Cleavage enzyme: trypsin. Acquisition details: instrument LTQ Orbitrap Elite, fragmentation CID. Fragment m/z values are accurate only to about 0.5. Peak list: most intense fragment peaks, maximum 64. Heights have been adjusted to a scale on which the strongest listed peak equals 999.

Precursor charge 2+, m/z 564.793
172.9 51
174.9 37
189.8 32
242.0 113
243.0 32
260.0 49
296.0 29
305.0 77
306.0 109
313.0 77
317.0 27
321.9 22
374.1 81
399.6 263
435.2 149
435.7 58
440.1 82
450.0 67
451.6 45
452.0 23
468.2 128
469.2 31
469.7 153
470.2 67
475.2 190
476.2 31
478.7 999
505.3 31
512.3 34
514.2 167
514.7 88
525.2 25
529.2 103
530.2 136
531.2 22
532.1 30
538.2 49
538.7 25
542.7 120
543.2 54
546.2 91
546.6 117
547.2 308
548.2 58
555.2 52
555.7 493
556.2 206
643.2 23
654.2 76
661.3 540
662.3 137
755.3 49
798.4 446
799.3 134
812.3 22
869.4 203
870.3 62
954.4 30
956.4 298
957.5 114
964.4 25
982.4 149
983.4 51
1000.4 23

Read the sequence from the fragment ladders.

The neutral mass is 1127.571 Da for the 2+ precursor at m/z 564.793.

The y ions, taken from the C-terminus, build up from water plus a proton (19.018):
y ion 317.0: +298.0 = a stretch that the mass alone does not identify
y ion 374.1: +57.1 = G
y ion 475.2: +101.1 = T
y ion 661.3: +186.1 = W
y ion 798.4: +137.1 = H
y ion 956.4: +158.0 = a mass that would fit A + S, or G + T
Delta mass, final y ion to intact peptide (MH+): 172.2 = a mass that would fit A + T, or D + G

b ions read from the N-terminal end; the starting point is a proton (1.007):
b2 172.9: +171.9 = a mass that would fit A + T, or D + G
b3 260.0: +87.1 = S
b5 468.2: +208.2 = a mass that would fit A + H
b6 654.2: +186.0 = W
b7 755.3: +101.1 = T
b8 812.3: +57.0 = G
b10 982.4: +170.1 = a mass that would fit A + V, or G + L/I
(MH+ - H2O) less the final b ion: 128.2 = K/Q

From b 260.0, y 798.4 and the neutral mass: 71.2 = A

The steps fix {171.9}SAHWTG{170.1}(K/Q), where a mass stands for residues that they leave open.

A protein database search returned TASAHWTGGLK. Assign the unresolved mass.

Gap 171.9 -> TA (172.085)
Gap 170.1 -> GL (170.106)
Its calculated mass is 1127.572 Da, and the precursor gives 1127.571.

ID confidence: 0.99
Peak identities: 172.9 is b2; 242.0 is b3-18; 260.0 is b3; 313.0 is b4-18; 317.0 is y3; 374.1 is y4; 399.6 is y7^2; 435.2 is y8^2 or b9^2; 440.1 is a5; 450.0 is b5-18; 468.2 is b5; 469.2 is b5 13C; 469.7 is y9-18^2; 475.2 is y5; 476.2 is y5 13C; 478.7 is y9^2; 514.2 is y10^2; 555.7 is prec-18^2; 643.2 is y6-18; 654.2 is b6; 661.3 is y6; 662.3 is y6 13C; 755.3 is b7; 798.4 is y7; 799.3 is y7 13C; 812.3 is b8; 869.4 is y8 or b9; 954.4 is a10; 956.4 is y9; 957.5 is y9 13C; 964.4 is b10-18; 982.4 is b10; 983.4 is b10 13C